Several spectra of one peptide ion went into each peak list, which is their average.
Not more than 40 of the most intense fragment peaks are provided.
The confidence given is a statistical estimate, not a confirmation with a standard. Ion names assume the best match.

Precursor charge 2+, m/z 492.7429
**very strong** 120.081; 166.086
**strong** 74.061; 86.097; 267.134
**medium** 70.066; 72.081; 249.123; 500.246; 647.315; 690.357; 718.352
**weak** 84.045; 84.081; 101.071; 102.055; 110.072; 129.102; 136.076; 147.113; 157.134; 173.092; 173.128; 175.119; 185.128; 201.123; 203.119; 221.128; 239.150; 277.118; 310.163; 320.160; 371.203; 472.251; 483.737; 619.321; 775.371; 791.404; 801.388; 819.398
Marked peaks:
  166.09 y1
  267.13 y2
  371.20 b3
  500.25 b4
  647.32 b5
  718.35 b6
  819.40 b7
  249.12 y2-H2O
  320.16 y3-H2O
  239.15 b2-NH3
  801.39 b7-H2O
  472.25 a4
  619.32 a5
  690.36 a6
  791.40 a7
  483.74 prec-H2O 2+
  173.09 internal-AT
  277.12 internal-EF
  72.08 immonium V
  74.06 immonium T
  84.05 immonium E-H2O
  102.06 immonium E
  120.08 immonium F
Match: VRDEFATF (very strong, 99%)
Mods: none; Molecular formula: C45H65N11O14; Calculated mass: 983.4712 Da; Explained intensity: 77%; Source protein: Phosphoribosylformylglycinamidine synthase (purL, P15254); Organism: Escherichia coli

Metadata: The sample was prepared from Escherichia coli. Fragment ions were generated by HCD.